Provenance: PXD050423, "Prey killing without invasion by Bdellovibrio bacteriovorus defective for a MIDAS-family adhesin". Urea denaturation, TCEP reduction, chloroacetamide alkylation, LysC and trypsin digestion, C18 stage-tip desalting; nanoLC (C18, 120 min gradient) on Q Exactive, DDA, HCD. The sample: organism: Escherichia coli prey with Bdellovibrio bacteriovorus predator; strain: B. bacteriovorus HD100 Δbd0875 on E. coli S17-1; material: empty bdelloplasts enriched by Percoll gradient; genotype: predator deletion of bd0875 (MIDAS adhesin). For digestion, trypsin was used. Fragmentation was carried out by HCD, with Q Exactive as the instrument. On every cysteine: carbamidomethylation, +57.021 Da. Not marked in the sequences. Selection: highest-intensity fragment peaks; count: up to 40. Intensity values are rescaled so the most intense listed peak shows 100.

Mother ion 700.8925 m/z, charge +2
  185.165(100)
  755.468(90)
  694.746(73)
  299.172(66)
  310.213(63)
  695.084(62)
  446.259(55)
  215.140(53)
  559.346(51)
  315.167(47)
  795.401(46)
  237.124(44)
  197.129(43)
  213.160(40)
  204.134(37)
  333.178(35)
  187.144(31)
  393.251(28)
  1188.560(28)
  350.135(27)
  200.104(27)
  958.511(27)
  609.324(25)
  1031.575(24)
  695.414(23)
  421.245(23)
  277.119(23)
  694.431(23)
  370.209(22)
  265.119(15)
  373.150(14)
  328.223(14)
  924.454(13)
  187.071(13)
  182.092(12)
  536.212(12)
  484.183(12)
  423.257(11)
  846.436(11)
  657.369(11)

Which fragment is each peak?
y7 (755.468), b3 (299.172), internal-PVL (310.213), y4 (446.259), y5 (559.346), y3-H2O (315.167), y2 (204.134), y3 (333.178), y9 (1031.575), b4 (370.209)

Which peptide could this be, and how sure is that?
GIQAFEPVLIEGK
Match probability: 0.99

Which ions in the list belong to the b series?
b3 and b4.